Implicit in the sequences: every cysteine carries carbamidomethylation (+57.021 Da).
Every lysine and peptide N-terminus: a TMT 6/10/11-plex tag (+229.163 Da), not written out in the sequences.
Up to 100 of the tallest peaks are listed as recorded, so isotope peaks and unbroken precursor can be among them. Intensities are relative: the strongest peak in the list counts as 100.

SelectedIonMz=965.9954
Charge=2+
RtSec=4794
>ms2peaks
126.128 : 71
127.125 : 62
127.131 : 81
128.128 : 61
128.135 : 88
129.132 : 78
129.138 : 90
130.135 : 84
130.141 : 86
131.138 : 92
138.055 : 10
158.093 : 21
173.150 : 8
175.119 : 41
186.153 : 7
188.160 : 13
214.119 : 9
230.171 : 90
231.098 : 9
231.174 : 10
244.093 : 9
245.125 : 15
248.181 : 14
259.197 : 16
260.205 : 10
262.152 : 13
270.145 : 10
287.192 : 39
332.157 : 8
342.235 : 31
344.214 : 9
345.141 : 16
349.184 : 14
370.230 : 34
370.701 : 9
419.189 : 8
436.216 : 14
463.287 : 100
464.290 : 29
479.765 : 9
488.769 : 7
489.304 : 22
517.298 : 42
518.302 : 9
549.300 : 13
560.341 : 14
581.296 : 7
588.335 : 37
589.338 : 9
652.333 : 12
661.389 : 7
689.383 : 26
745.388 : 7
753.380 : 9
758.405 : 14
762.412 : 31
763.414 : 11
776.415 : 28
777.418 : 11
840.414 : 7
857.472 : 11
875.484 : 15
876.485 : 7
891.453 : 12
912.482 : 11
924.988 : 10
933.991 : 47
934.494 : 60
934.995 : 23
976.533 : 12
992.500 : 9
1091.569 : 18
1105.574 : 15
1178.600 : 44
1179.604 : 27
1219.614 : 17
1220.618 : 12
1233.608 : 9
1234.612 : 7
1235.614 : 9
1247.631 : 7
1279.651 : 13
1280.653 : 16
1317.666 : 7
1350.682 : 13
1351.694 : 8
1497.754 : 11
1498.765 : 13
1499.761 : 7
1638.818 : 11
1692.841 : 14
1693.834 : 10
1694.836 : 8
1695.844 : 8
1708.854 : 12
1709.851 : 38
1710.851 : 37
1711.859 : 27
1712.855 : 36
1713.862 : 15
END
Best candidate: GM(ox)FATSVTENVLSSSR
Assignment confidence: 0.99
Alternatives: none in contention
Mass error: +4.8 ppm
Intensity explained: 74%
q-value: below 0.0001
Observed mass: 1929.976 Da
Annotation: 126.128 reporter ion, 127.125 reporter ion, 127.131 reporter ion, 128.128 reporter ion, 128.135 reporter ion, 129.132 reporter ion, 129.138 reporter ion, 130.135 reporter ion, 130.141 reporter ion, 131.138 reporter ion, 158.093 y1-NH3, 175.119 y1, 230.171 intact tag, 231.174 intact tag 13C, 245.125 y2-NH3, 259.197 a1, 262.152 y2, 287.192 b1, 332.157 y3-NH3, 345.141 int TEN, 349.184 y3, 370.230 b2-CH4SO, 419.189 y4-NH3, 436.216 y4, 517.298 b3-CH4SO, 518.302 b3-CH4SO 13C, 549.300 y5, 581.296 b3, 588.335 b4-CH4SO, 589.338 b4-CH4SO 13C, 652.333 b4, 689.383 b5-CH4SO, 745.388 y7-NH3, 753.380 b5, 762.412 y7, 763.414 y7 13C, 776.415 b6-CH4SO, 777.418 b6-CH4SO 13C, 840.414 b6, 875.484 b7-CH4SO, 876.485 b7-CH4SO 13C, 891.453 y8, 933.991 precursor-CH4SO²⁺, 934.494 precursor-CH4SO²⁺ 13C, 934.995 precursor-CH4SO²⁺ 13C2, 976.533 b8-CH4SO, 992.500 y9, 1091.569 y10, 1105.574 b9-CH4SO, 1178.600 y11, 1179.604 y11 13C, 1219.614 b10-CH4SO, 1220.618 b10-CH4SO 13C, 1279.651 y12, 1280.653 y12 13C, 1350.682 y13, 1351.694 y13 13C, 1497.754 y14, 1498.765 y14 13C, 1499.761 y14 13C2

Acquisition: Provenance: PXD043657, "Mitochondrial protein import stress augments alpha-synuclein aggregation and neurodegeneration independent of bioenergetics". Sample: Mus musculus. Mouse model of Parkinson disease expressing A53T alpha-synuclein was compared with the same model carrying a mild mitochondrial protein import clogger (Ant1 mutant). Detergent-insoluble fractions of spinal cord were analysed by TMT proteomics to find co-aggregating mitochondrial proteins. The sample: material: spinal cord, Triton X-100 insoluble fraction; extract: 0.5% Triton X-100 insoluble fraction. The enzyme used for digestion was trypsin. Measurements were performed with Orbitrap Fusion Lumos as the instrument.